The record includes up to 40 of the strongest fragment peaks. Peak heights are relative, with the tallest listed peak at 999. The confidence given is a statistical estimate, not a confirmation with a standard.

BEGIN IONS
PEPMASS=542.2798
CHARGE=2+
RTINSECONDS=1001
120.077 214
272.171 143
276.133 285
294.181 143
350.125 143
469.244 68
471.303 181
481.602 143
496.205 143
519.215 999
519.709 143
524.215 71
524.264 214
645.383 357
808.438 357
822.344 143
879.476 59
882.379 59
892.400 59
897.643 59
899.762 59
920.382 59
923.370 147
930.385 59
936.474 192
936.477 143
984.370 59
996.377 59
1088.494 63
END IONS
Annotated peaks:
- y2, 272.171
- y4, 471.303
- y7, 808.438
- y8, 879.476
- y9, 936.477
- b3, 276.133
Peptide call: FGAYSSAKPR - secure, 99%
Theoretical neutral mass: 1082.5509 Da; Share of listed intensity explained: 24%; Bonds covered: 5 of 9; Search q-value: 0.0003; Residues whose order the peaks leave open: Y4-S6, A7-K8, P9-R10

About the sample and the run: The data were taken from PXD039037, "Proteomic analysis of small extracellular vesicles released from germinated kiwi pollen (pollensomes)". This one is from Actinidia chinensis. The sample: material: extracellular vesicles from pollen; treatment: germinated pollen; medium: germination medium (10% sucrose, boric acid, calcium nitrate). Digestion of the proteins employed trypsin. Run on TripleTOF 6600.